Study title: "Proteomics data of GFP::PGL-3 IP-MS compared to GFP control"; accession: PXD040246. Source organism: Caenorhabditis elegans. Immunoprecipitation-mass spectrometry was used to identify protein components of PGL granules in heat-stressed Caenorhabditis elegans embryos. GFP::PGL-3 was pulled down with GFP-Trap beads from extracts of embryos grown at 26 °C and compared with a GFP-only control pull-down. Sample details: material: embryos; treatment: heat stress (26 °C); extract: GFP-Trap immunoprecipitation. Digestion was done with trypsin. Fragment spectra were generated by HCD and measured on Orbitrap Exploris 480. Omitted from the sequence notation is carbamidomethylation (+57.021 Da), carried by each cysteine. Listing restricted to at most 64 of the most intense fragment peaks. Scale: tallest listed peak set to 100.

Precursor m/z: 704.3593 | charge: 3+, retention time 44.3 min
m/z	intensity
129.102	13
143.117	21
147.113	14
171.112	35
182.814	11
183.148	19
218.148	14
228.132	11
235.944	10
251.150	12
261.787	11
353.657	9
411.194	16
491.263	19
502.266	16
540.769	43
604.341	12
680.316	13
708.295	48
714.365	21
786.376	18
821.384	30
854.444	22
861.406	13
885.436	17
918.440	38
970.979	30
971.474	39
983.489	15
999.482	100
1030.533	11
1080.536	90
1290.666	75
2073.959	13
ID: LGGDNNLHPIPESYICLAK - 99%
Modifications: only the fixed ones
Molecular formula: C93H147N25O29S
Calculated monoisotopic mass: 2110.0517 Da
Precursor error: +2.1 ppm
Matched intensity: 76%
Backbone bonds with an ion: 13 of 18
Protein match: tRNA (32-2'-O)-methyltransferase regulator THADA (CELE_Y92H12A.5, W6RTG0)
Taxon: Caenorhabditis elegans
Order not fixed by the main ion series: D4-L7, S13-Y14, C16-L17
Peak identities:
129.10 → y1-H2O
143.12 → a2
147.11 → y1
171.11 → b2
218.15 → y2
228.13 → b3
251.15 → internal LH
411.19 → b8++
491.26 → y4
540.77 → y9++
604.34 → y5
714.37 → y12++
821.38 → b8
854.44 → y7
918.44 → b9
970.98 → y17++
971.47 → y17++ M+1
983.49 → y8
999.48 → y18++
1080.54 → y9
1290.67 → y11